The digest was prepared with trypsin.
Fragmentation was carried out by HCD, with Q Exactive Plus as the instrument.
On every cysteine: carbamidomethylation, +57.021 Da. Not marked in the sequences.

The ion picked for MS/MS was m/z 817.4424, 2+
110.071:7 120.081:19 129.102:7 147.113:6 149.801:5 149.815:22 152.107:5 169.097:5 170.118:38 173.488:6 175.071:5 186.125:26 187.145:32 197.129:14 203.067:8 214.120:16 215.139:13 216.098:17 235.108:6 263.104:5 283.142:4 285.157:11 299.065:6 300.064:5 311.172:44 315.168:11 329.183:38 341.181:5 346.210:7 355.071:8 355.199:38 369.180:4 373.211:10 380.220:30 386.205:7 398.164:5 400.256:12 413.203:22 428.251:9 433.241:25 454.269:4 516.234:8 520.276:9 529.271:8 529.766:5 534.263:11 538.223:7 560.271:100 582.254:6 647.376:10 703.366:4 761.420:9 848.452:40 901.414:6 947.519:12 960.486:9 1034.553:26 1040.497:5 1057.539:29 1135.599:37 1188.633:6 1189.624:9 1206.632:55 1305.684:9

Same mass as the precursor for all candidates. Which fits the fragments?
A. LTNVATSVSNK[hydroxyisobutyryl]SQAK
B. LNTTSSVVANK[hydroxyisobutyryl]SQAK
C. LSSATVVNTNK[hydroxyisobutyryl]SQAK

A
A count of matched b and y ions gives 14 for A, 8 for B and 5 for C.

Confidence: very likely, 90%
Fragment ions: y1-H2O at 129.102, y1 at 147.113, int. NV-CO at 186.125, a2 at 187.145, b2-H2O at 197.129, int. NV at 214.120, b2 at 215.139, int. TN at 216.098, int. NVA at 285.157, b3-H2O at 311.172, int. TNV at 315.168, b3 at 329.183, y3 at 346.210, int. TNVA at 386.205, a4 at 400.256, b4 at 428.251, y4 at 433.241, y5 at 647.376, y6 at 761.420, y7 at 848.452, y8 at 947.519, y9 at 1034.553, y10 at 1135.599, y11-H2O at 1188.633, y11-NH3 at 1189.624, y11 at 1206.632, y12 at 1305.684